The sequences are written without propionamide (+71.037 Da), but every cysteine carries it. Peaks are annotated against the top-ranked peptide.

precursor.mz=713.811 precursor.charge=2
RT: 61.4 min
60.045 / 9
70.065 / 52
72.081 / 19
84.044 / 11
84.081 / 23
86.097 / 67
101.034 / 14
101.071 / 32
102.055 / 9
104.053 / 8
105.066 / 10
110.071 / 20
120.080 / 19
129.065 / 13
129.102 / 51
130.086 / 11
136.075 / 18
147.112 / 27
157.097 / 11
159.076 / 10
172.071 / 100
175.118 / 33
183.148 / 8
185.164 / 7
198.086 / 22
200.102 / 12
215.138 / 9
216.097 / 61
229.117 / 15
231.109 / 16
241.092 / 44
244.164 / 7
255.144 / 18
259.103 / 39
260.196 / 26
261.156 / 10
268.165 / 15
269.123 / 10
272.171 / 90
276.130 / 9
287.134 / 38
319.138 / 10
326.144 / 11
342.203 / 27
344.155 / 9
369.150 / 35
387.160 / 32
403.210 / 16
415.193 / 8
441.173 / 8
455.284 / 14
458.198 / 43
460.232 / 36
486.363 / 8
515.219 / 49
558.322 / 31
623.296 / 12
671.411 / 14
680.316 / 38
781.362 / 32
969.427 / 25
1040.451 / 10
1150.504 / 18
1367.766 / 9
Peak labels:
y1	175.118
y2	272.171
y3	403.210
y4	460.232
y5	623.296
y6	680.316
y7	781.362
y9	969.427
b1	101.034
b2	172.071
b3	259.103
b4	387.160
b5	458.198
b6	515.219
y2-NH3	255.144
y11-H2O	1150.504
b3-H2O	241.092
b4-H2O	369.150
b5-NH3	441.173
a3	231.109
AG internal	129.065
AS internal	159.076
SQ-H2O internal	198.086
QA internal	200.102
SQ internal	216.097
ASQ-H2O internal	269.123
ASQ internal	287.134
SQAG internal	344.155
immonium S	60.045
immonium P	70.065
immonium Q-NH3	84.044
immonium Q	101.071
immonium M	104.053
immonium Y	136.075
Peptide candidates:
1. [+43.0058]-GASQAGMTGYGMPR | 90%
Mods: carbamylation on the N-terminus
Formula: C57H91N19O20S2
Calculated mass: 1425.6129 Da
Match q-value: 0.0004
Residues whose order the peaks leave open: none

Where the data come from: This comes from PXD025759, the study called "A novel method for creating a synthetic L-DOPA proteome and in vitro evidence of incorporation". Origin (species): Homo sapiens. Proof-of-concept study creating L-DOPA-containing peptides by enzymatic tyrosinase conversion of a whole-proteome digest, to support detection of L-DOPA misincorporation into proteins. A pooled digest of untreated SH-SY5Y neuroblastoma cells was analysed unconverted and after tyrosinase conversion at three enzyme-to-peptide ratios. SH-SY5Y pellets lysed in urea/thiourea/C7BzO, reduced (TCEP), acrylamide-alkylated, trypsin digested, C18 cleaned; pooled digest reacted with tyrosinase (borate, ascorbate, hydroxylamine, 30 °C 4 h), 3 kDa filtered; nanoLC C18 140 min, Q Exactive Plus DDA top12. Sample details: strain: SH-SY5Y; material: cell lysate tryptic digest (pooled, untreated cells); treatment: none (unconverted control digest); dose: none. The peptides result from digestion with trypsin.